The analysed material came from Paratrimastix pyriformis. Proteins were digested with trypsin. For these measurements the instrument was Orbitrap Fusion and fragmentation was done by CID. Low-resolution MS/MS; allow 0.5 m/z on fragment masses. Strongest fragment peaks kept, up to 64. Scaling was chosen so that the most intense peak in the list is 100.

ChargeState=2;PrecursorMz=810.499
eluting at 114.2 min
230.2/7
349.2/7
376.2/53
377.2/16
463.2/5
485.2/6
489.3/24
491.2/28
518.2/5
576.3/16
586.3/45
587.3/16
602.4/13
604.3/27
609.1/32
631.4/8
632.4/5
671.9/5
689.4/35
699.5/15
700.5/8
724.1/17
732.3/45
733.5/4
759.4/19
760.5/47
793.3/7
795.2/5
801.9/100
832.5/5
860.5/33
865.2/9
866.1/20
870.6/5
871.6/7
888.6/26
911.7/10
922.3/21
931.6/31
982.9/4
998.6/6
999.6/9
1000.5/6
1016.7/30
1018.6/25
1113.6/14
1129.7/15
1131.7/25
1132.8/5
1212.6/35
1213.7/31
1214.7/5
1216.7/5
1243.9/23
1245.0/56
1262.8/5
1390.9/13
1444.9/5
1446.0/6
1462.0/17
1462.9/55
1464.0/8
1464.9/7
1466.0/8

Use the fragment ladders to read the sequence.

Charge 2+ and m/z 810.499 put the neutral mass of the precursor at 1618.983 Da.

Take water plus a proton (19.018) as the start and read the y series from the C-terminus:
y1 376.2: +357.2 = K(+229.16)
y2 489.3: +113.1 = L/I
y3 602.4: +113.1 = L/I
y4 689.4: +87.0 = S
y5 760.5: +71.1 = A
y6 888.6: +128.1 = Q
y7 1016.7: +128.1 = Q
y8 1129.7: +113.0 = L/I
y9 1243.9: +114.2 = N
Difference between MH+ and the last y ion: 376.1 = F with the terminal +229.16

b ions: N-terminus first, starting mass one proton (1.007):
b2 491.2: +490.2 = a gap consistent with C(+57.02) + T, or F + N, or M(+15.99) + N, after taking off the terminal +229.16
b3 604.3: +113.1 = L/I
b4 732.3: +128.0 = Q
b5 860.5: +128.2 = Q
b6 931.6: +71.1 = A
b7 1018.6: +87.0 = S
b8 1131.7: +113.1 = L/I
Last b -> MH+ - H2O (whole peptide): 470.3 = a gap consistent with K(+229.16) + L/I

Record: peptide (+229.16)-FNLQQASLIK(+229.16), matched; mass 1618.981 Da, calculated. Caveat: nothing in these steps tells L from I.

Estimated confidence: high, 99%
Annotation: 349.2 = a1, 376.2 = y1, 463.2 = a2, 489.3 = y2, 491.2 = b2, 576.3 = a3, 586.3 = b3-H2O, 602.4 = y3, 604.3 = b3, 689.4 = y4, 732.3 = b4, 733.5 = b4 M+1, 760.5 = y5, 801.9 = precursor-H2O²⁺, 832.5 = a5, 860.5 = b5, 870.6 = y6-H2O, 871.6 = y6-NH3, 888.6 = y6, 931.6 = b6, 998.6 = y7-H2O, 999.6 = y7-NH3, 1016.7 = y7, 1018.6 = b7, 1113.6 = b8-H2O, 1129.7 = y8, 1131.7 = b8, 1132.8 = b8 M+1, 1216.7 = a9, 1243.9 = y9